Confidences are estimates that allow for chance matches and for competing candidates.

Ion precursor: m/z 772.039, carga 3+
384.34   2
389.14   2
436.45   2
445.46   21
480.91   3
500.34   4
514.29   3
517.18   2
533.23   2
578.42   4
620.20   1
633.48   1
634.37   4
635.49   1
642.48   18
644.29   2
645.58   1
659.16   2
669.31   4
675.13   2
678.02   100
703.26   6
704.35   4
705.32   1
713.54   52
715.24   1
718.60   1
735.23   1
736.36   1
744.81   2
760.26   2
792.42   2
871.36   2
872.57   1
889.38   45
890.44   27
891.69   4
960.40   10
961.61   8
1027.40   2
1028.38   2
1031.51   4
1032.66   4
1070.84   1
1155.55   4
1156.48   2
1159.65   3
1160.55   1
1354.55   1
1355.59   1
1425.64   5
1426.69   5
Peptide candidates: {"(+229.16)-GGEM(+15.99)M(+15.99)PYQQAAPGTTSSALR": 0.99}
Formula: C93[13C]4H157N26[15N]O34S2 | Share of listed intensity explained: 84% | Organism: Paratrimastix pyriformis | Measured neutral mass: 2313.095 Da | Residues the ladder does not order: G1-Y7, P12-T14, S16-R20
Identified fragments: y9++ at 445.46; y10++ at 480.91; b7++ at 514.29; b8++ at 578.42; y6 at 634.37; y6 isotope at 635.49; b9++ at 642.48; b10++ at 678.02; b11++ at 713.54; y9 at 889.38; y9 isotope at 890.44; b15++ at 891.69; y10 at 960.40; b7 at 1027.40; b7 isotope at 1028.38; y11 at 1031.51; b8 at 1155.55; b8 isotope at 1156.48; y12 at 1159.65; y12 isotope at 1160.55; b10 at 1354.55; b10 isotope at 1355.59; b11 at 1425.64; b11 isotope at 1426.69

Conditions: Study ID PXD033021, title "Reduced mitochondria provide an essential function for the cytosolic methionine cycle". Sample from Paratrimastix pyriformis. Sample conditions: material: cells; tmt channels: differential centrifugation subcellular fractions (LOPIT). Peptides were generated by digestion with trypsin. Run on Orbitrap Fusion, fragmented with CID. The fragment scans are low resolution (about ±0.5 m/z).